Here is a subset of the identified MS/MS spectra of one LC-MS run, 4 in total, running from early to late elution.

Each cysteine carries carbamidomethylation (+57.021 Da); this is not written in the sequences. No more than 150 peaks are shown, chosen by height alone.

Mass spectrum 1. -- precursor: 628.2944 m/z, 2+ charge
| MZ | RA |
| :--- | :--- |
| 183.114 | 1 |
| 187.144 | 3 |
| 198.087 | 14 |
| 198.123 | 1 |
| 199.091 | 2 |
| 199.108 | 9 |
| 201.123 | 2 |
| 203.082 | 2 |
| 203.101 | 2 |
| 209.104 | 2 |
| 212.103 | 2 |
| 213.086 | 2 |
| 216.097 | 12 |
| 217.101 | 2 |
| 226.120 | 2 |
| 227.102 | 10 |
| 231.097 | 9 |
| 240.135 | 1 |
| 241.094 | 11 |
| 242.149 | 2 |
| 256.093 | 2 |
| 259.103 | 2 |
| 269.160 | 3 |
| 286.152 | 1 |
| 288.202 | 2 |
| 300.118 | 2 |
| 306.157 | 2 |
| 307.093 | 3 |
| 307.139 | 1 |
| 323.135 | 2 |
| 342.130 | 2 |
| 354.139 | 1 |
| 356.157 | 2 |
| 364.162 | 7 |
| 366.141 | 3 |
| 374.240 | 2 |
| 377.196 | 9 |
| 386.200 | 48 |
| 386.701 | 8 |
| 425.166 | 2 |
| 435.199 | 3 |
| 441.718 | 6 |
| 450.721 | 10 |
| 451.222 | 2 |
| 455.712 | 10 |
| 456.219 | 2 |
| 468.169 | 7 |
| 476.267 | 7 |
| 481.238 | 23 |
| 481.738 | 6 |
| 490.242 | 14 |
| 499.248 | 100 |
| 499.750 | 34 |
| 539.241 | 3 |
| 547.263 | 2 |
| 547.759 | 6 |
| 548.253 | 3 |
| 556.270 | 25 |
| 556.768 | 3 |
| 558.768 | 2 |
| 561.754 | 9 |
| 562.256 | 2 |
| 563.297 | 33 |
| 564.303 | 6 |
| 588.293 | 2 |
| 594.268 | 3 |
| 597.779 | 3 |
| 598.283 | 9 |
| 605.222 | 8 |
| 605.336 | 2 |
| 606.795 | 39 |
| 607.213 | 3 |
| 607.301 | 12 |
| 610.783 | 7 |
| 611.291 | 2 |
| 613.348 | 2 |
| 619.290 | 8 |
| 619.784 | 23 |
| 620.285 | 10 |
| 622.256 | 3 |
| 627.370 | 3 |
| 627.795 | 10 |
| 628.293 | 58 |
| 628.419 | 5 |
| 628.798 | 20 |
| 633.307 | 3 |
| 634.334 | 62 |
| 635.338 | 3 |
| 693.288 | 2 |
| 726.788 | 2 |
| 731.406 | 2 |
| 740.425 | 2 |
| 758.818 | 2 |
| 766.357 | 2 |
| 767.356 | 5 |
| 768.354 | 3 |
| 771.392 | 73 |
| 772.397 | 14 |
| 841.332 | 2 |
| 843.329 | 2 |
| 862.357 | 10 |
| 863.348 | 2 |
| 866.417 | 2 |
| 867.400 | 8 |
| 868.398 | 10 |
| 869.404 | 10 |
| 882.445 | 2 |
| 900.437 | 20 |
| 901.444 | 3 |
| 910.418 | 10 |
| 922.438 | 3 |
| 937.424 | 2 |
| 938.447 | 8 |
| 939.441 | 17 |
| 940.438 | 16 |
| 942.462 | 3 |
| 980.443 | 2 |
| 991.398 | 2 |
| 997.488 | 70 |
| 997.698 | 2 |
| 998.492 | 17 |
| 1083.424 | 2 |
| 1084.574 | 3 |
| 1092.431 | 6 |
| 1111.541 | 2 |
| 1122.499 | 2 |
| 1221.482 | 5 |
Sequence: [Carbamyl]-TNPEHASVAMR
Posterior probability: 0.99
Other contenders: none
Mods: carbamylation on the N-terminus | Formula: C50H82N18O18S | Precursor mass error: -2.6 ppm | Measured neutral mass: 1254.574 Da
Peak identities: PE-28 internal 199.108, HA internal 209.104, NP internal 212.103, PE internal 227.102, b(2)-18 241.094, b(2) 259.103, y(2) 306.157, b(3) 356.157, PEH internal 364.162, y(3) 377.196, y(7)^2 386.200, y(7)^2 isotope 386.701, PEHA internal 435.199, y(8)-18^2 441.718, y(8)^2 450.721, y(8)^2 isotope 451.222, b(4)-17 468.169, y(4) 476.267, y(9)-18^2 490.242, y(9)^2 499.248, y(9)^2 isotope 499.750, y(10)-18^2 547.263, y(10)-17^2 547.759, y(10)^2 556.270, y(10)^2 isotope 556.768, y(5) 563.297, y(5) isotope 564.303, prec-18^2 619.290, prec-17^2 619.784, prec-17^2 isotope 620.285, b(5) 622.256, prec^2 628.293, prec^2 isotope 628.798, y(6) 634.334, y(6) isotope 635.338, b(6) 693.288, y(7) 771.392, y(7) isotope 772.397, y(8) 900.437, y(8) isotope 901.444, y(9) 997.488, y(9) isotope 998.492, y(10) 1111.541

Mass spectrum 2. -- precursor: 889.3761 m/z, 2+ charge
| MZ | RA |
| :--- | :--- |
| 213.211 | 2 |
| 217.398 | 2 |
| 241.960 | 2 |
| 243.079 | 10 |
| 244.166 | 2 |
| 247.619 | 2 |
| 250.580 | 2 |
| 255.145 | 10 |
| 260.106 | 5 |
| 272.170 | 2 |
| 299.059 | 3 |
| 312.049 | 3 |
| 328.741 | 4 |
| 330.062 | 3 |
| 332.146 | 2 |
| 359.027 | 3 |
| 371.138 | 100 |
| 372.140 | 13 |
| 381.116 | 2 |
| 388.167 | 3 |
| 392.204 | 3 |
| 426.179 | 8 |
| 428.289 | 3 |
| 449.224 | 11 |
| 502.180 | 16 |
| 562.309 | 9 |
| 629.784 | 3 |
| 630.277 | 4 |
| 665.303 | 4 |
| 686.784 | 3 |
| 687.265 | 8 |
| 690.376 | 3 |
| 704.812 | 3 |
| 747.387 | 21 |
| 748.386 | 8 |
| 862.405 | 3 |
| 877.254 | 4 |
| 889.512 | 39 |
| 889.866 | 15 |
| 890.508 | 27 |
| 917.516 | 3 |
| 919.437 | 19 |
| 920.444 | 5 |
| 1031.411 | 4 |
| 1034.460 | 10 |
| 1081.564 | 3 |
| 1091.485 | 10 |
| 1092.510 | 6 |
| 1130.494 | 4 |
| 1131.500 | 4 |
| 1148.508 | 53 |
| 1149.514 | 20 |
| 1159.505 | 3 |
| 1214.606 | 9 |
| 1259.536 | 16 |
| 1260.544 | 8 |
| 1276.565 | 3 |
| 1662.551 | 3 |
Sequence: [Gln->pyro-Glu]-QMQMQGGDGDGGALGHHV
Posterior probability: 0.99
Other contenders: none
Mods: cyclisation to pyroglutamate on the N-terminus | Formula: C71H108N24O26S2 | Precursor mass error: +3.8 ppm | Measured neutral mass: 1776.738 Da
Peak identities: b(2) 243.079, y(2) 255.145, MQ internal 260.106, GHH internal 332.146, b(3) 371.138, b(3) isotope 372.140, QMQ internal 388.167, y(3) 392.204, y(4) 449.224, b(4) 502.180, y(5) 562.309, y(14)-18^2 629.784, y(14)-17^2 630.277, b(6) 687.265, y(8) 747.387, y(8) isotope 748.386, y(10) 919.437, y(10) isotope 920.444, y(11) 1034.460, y(12) 1091.485, y(13)-18 1130.494, y(13)-18 isotope 1131.500, y(13) 1148.508, y(13) isotope 1149.514, y(14)-17 1259.536, y(14)-17 isotope 1260.544, y(14) 1276.565

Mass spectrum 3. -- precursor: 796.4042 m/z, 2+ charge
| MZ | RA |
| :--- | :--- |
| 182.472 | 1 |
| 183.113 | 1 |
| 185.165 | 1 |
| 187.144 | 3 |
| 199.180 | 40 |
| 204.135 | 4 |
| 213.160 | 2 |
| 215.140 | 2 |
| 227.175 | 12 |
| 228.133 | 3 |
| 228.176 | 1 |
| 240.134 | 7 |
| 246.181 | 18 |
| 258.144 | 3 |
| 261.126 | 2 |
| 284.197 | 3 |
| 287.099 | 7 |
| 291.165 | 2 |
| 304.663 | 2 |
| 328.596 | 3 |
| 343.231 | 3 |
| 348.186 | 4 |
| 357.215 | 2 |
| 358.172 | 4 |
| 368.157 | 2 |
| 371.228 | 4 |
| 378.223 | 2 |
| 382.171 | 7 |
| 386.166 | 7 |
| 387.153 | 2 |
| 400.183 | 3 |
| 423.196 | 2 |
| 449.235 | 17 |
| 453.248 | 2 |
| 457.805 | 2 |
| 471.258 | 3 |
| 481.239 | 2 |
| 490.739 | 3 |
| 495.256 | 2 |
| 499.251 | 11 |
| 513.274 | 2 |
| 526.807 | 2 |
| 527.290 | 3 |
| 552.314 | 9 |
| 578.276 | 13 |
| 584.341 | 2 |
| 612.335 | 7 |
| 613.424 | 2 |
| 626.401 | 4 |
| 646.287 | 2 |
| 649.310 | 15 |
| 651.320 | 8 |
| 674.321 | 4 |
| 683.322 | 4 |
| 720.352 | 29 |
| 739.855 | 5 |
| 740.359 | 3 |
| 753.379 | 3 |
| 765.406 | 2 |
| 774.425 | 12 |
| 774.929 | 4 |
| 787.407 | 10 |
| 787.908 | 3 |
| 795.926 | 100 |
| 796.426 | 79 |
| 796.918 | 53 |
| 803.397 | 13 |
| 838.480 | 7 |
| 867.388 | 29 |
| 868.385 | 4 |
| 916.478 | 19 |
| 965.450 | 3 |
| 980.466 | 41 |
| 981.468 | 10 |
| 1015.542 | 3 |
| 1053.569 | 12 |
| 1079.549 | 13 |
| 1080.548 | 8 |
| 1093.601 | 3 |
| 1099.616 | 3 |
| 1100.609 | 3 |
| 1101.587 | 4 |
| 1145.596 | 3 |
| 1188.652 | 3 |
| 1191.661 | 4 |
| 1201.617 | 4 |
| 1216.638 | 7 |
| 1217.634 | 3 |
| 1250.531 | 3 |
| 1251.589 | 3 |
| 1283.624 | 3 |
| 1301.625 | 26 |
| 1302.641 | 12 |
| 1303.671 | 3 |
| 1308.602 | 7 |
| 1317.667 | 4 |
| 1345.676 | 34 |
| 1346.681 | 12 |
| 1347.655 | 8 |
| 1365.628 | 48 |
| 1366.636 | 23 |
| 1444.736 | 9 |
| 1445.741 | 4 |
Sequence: ILGGGDVLM[Oxidation]AAETGSGK
Posterior probability: 0.99
Other contenders: none
Mods: oxidation on M9 | Formula: C66H114N18O25S | Precursor mass error: +1.0 ppm | Measured neutral mass: 1590.794 Da
Peak identities: VL-28 internal 185.165, a(2) 199.180, y(2) 204.135, VL internal 213.160, b(2) 227.175, LGG internal 228.133, b(2) isotope 228.176, LM[Oxidation] internal 261.126, b(3) 284.197, GGGD internal 287.099, y(3) 291.165, y(4) 348.186, y(5) 449.235, y(10)^2 490.739, b(6)-18 495.256, b(6) 513.274, y(6) 578.276, a(7) 584.341, b(7) 612.335, y(14)-17^2 646.287, y(7) 649.310, y(15)-64^2 651.320, y(15)-18^2 674.321, y(15)^2 683.322, y(8) 720.352, y(16)^2 739.855, y(16)^2 isotope 740.359, prec-18^2 787.407, prec-18^2 isotope 787.908, y(9) 867.388, y(9) isotope 868.385, y(10)-64 916.478, y(10) 980.466, y(10) isotope 981.468, y(11)-64 1015.542, y(11) 1079.549, y(11) isotope 1080.548, y(13) 1251.589, b(14)-18 1283.624, b(14) 1301.625, y(14) 1308.602, y(15) 1365.628, y(15) isotope 1366.636

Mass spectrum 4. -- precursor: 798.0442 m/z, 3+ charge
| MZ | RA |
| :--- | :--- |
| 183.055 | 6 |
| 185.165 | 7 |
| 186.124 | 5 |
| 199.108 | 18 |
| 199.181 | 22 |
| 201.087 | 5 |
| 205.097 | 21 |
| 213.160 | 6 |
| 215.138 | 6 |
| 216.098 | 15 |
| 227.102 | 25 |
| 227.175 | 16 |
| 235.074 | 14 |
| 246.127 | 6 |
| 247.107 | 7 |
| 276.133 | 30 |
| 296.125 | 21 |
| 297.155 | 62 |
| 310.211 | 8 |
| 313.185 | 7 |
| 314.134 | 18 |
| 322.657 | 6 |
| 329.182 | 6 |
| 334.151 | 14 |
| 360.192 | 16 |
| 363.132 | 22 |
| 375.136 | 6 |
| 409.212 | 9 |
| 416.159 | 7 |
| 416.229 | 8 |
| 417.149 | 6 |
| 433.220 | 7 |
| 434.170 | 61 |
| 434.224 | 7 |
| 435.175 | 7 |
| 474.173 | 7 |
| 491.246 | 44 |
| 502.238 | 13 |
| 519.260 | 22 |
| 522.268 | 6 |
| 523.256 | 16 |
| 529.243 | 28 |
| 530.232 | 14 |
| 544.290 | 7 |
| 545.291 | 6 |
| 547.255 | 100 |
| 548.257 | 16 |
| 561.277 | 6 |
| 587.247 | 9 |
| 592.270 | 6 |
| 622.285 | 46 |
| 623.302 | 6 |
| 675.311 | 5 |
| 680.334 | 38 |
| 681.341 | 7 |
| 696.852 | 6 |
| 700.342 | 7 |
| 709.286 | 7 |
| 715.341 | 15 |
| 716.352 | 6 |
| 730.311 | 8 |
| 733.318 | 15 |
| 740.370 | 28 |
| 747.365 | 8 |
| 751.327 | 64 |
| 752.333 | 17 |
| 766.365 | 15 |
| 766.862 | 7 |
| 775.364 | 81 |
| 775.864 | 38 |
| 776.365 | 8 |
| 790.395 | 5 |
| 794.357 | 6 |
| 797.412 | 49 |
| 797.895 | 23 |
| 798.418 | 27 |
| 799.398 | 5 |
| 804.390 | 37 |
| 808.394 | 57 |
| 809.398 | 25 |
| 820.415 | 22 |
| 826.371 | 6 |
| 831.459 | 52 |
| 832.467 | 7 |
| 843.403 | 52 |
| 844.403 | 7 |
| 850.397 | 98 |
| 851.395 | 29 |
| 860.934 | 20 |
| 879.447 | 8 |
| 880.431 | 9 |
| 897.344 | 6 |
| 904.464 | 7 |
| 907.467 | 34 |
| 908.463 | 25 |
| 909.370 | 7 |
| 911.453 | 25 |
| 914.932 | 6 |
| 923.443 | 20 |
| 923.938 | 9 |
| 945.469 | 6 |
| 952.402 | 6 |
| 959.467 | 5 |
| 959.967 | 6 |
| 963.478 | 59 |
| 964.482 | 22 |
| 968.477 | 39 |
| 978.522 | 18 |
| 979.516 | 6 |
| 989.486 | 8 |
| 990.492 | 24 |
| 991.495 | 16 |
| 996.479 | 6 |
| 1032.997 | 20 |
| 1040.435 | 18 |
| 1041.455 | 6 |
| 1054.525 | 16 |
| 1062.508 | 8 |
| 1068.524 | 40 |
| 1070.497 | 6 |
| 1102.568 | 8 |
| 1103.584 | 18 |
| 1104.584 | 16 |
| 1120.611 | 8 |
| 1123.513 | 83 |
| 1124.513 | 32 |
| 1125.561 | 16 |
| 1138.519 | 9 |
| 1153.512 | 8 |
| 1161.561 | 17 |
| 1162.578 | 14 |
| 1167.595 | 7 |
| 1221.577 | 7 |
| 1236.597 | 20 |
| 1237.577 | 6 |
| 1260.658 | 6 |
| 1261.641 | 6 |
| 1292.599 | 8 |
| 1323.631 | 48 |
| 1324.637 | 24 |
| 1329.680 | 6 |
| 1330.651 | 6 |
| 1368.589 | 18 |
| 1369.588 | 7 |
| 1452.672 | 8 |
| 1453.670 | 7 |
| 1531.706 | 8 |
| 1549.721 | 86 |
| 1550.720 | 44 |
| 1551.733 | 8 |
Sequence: SM[Oxidation]QALPAQPESLCIVEMGGTEK
Posterior probability: 0.99
Other contenders: none
Mods: oxidation on M2 | Formula: C99H166N26O36S3 | Precursor mass error: -0.5 ppm | Measured neutral mass: 2391.111 Da
Peak identities: IV-28 internal 185.165, PE-28 internal 199.108, IV internal 213.160, GGT internal 216.098, PE internal 227.102, b(2) 235.074, y(5)^2 246.127, PES-18 internal 296.125, PAQ internal 297.155, QAL internal 313.185, PES internal 314.134, b(3) 363.132, EMGG internal 375.136, b(4)-18 416.159, b(4) 434.170, y(4) 434.224, b(4) isotope 435.175, y(5) 491.246, a(5) 519.260, b(5)-18 529.243, b(5)-17 530.232, b(5) 547.255, b(5) isotope 548.257, PESLC internal 587.247, y(6) 622.285, b(7) 715.341, y(7)-18 733.318, y(7) 751.327, y(7) isotope 752.333, y(14)-18^2 766.365, y(14)-18^2 isotope 766.862, y(14)^2 775.364, y(14)^2 isotope 775.864, y(14)^2 2nd isotope 776.365, b(8)-17 826.371, b(8) 843.403, b(8) isotope 844.403, y(8) 850.397, y(8) isotope 851.395, y(17)-17^2 914.932, y(17)^2 923.443, y(17)^2 isotope 923.938, y(9)-18 945.469, y(9) 963.478, y(9) isotope 964.482, y(10) 1123.513, y(10) isotope 1124.513, b(11)-18 1138.519, y(11) 1236.597, y(12) 1323.631, y(12) isotope 1324.637, y(13) 1452.672, y(13) isotope 1453.670, y(14)-18 1531.706, y(14) 1549.721, y(14) isotope 1550.720, y(14) 2nd isotope 1551.733

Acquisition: The biological source of the sample is Homo sapiens. Recorded for this sample: run type: fraction series; material: cell lysate tryptic digest; method: 2D SCX-RP UHPLC-MS/MS, long gradients; fraction: SCX 20 mM salt step. Fragmentation: HCD.